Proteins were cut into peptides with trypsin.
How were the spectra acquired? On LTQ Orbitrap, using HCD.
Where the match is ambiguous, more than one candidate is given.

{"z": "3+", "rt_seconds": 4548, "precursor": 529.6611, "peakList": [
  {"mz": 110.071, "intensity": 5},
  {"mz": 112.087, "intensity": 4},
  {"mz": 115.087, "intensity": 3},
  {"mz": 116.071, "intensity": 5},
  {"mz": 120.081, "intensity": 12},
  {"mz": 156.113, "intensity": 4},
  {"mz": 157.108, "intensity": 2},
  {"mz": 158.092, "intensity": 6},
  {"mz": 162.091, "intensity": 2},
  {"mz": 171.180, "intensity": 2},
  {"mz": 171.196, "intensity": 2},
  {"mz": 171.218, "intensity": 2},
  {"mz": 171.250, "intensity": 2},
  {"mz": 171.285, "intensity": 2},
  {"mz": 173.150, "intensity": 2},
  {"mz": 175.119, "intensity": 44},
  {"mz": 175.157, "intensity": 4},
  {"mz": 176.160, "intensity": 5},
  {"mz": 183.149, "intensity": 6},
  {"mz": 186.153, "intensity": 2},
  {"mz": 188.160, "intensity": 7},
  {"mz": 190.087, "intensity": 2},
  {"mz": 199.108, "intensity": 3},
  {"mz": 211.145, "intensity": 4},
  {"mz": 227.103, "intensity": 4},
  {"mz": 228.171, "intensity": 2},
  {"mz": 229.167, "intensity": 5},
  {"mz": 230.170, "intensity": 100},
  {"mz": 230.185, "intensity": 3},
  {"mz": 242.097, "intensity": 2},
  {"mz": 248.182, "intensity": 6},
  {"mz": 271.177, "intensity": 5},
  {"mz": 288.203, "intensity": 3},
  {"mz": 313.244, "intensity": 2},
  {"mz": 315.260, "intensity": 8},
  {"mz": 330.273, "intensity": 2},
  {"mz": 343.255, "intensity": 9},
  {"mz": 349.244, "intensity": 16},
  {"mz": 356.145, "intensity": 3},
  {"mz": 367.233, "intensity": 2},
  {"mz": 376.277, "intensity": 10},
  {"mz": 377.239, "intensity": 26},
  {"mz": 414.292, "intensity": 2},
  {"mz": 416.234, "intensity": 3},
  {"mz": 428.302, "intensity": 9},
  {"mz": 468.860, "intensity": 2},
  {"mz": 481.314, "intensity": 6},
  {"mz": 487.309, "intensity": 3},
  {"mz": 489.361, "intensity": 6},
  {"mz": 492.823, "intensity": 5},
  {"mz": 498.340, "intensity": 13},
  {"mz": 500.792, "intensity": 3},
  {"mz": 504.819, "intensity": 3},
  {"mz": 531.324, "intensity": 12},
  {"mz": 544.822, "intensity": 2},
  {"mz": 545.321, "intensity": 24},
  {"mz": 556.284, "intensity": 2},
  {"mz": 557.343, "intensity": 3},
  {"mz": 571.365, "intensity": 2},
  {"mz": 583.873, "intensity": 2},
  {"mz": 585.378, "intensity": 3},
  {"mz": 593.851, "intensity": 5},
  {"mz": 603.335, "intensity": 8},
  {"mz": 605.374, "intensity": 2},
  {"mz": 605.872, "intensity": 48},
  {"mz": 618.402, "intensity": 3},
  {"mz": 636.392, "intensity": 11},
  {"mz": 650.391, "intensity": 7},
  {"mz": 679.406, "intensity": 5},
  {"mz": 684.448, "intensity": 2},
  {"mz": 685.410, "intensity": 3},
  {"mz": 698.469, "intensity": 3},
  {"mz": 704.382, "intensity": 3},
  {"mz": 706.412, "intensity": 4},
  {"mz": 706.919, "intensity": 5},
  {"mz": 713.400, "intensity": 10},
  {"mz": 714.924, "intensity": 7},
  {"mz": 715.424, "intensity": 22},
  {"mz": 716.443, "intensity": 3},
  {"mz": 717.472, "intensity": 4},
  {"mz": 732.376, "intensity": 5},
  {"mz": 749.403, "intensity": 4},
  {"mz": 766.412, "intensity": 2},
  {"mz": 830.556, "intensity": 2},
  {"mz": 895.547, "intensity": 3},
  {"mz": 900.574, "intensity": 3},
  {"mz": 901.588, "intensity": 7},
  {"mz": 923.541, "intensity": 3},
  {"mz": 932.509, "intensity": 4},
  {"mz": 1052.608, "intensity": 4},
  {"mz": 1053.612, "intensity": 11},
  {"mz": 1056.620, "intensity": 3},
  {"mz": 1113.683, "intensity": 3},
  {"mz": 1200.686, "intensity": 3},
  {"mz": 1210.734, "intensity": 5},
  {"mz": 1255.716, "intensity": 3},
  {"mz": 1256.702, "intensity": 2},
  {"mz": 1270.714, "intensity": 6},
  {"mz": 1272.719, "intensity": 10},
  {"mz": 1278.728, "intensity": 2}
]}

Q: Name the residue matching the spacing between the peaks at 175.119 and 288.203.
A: The interval measures 113.084 and matches leucine or isoleucine (L/I), residue mass 113.084.

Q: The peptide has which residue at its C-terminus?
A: Arginine (R).

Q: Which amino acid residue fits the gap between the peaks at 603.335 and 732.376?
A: Gap of 129.041 observed, consistent with residue mass 129.043 for glutamate (E).

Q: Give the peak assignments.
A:
175.119,y1 +R
288.203,y2 +L
498.340,y4 +PL
428.302,y5 2+ +K[+229.1629]
492.823,y6 2+ +E
1113.683,y7 +E
557.343,y7 2+
1210.734,y8 +P
605.872,y8 2+
377.239,b1 +[+229.1629]-F
603.335,b3 +PE
732.376,b4 +E
545.321,b5 2+ +K[+229.1629]
593.851,b6 2+ +P
650.391,b7 2+ +L
157.108,y1-H2O
158.092,y1-NH3
271.177,y2-NH3
481.314,y4-NH3
349.244,a1
704.382,a4
356.145,int. PEE
713.400,int. PEEK[+229.1629]
923.541,int. PEEK[+229.1629]PL
112.087,immonium R-NH3
120.081,immonium F
230.170,whole tag

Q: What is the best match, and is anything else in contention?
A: [+229.1629]-FPEEK[+229.1629]PLLR
Est. probability: 99%

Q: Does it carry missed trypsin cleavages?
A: There are none.